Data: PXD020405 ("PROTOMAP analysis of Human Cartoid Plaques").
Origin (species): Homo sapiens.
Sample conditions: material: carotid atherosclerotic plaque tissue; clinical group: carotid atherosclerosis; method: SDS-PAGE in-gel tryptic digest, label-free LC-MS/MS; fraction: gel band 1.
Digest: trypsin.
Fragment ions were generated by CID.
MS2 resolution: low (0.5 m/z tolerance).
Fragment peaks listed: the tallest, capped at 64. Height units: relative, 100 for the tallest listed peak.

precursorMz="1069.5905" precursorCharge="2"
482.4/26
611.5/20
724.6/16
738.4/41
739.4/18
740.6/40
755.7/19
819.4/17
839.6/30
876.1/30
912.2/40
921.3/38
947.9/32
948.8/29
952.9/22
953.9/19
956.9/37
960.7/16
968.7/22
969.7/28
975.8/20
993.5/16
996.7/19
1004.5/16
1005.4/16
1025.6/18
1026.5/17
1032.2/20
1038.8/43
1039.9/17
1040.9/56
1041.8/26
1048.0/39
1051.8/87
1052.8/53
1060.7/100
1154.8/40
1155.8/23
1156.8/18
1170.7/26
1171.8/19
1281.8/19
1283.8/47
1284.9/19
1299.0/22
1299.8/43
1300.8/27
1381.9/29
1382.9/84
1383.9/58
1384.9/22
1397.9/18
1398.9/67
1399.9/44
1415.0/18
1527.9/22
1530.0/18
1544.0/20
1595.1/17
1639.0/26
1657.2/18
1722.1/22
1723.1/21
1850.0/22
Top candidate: not identified
Precursor neutral mass: 2137.166 Da